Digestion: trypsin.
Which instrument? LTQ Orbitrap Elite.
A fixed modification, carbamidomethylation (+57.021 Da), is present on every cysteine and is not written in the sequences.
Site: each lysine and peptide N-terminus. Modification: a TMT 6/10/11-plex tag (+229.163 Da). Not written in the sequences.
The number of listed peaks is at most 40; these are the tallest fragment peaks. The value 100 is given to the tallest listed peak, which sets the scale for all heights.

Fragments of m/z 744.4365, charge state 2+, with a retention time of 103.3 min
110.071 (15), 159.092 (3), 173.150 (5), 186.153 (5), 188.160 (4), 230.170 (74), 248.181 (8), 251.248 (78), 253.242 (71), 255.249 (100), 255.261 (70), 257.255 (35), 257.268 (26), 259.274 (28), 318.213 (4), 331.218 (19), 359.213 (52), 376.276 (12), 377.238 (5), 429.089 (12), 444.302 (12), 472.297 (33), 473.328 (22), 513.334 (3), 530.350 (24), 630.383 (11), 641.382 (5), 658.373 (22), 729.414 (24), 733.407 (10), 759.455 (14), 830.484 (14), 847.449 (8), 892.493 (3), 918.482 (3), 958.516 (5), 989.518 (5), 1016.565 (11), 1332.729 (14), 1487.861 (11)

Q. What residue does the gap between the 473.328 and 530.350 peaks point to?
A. gap=57.022; residue=glycine (G); residue mass=57.021

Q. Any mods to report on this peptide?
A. No reportable modification.

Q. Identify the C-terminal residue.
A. Lysine, written K.

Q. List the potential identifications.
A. ELWATQGPK - confident, 99%

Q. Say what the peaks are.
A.
159.092 Imm-W
230.170 cleaved tag
331.218 a1+
359.213 b1+
376.276 y1+
444.302 a2+
472.297 b2+
473.328 y2+
530.350 y3+
630.383 a3+
641.382 y4-NH3+
658.373 b3+
729.414 b4+
759.455 y5+
958.516 b6+
1016.565 y7+
1487.861 prec+

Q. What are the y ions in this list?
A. y1, y2, y3, y5 and y7.

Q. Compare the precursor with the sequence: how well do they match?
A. Against the calculated m/z of 744.4348, the error is +2.3 ppm.

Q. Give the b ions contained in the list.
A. b1, b2, b3, b4 and b6.